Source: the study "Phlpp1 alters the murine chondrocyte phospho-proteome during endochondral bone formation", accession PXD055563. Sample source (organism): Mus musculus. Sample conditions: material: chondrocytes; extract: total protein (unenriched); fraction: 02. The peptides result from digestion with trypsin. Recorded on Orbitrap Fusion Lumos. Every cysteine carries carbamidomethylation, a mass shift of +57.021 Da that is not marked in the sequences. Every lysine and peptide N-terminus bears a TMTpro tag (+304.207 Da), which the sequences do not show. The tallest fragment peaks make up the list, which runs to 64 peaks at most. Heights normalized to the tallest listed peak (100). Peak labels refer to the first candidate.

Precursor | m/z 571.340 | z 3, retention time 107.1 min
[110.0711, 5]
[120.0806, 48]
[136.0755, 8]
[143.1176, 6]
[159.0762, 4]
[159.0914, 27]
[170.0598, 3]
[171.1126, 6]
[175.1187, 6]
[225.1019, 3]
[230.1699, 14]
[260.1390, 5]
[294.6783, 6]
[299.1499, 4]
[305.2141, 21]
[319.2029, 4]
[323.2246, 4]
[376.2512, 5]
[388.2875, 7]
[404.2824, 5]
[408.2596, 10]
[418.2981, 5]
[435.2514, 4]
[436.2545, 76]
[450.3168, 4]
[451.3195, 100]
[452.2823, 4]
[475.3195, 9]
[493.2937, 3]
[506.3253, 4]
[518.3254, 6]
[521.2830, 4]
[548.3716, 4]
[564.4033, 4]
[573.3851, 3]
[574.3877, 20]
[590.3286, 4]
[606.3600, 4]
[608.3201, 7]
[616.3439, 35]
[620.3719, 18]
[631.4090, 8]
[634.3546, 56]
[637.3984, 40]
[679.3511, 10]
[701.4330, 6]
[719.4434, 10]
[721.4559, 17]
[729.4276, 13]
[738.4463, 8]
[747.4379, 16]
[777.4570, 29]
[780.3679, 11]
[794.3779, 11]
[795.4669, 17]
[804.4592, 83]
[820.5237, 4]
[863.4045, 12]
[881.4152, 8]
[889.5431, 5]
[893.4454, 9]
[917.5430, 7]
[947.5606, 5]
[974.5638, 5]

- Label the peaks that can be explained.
  - 143.1176: int(LG-CO)
- 159.0762: int(GT)
- 159.0914: imm W
- 171.1126: int(LG)
- 305.2141: tag ion
- 319.2029: y(2)++
- 408.2596: a(1)
- 436.2545: b(1)
- 451.3195: y(1)
- 606.3600: a(3)
- 616.3439: b(3)-H2O
- 620.3719: y(2)-NH3
- 634.3546: b(3)
- 637.3984: y(2)
- 719.4434: a(4)
- 729.4276: b(4)-H2O
- 738.4463: y(3)
- 747.4379: b(4)
- 777.4570: y(4)-H2O
- 795.4669: y(4)
- 804.4592: b(5)
- 889.5431: a(6)
- 917.5430: b(6)
- 947.5606: y(6)-H2O
- 974.5638: b(7)

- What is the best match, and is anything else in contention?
  MPTLGLGTWK 99%
Further peaks fit a co-eluting peptide: AVVFVVDSAAFQR (3+), giving y(1) 175.1187, b(2) 475.3195, y(4) 521.2830, b(3) 574.3877, y(6) 679.3511, b(4) 721.4559, y(7) 794.3779, b(5) 820.5237, y(8) 893.4454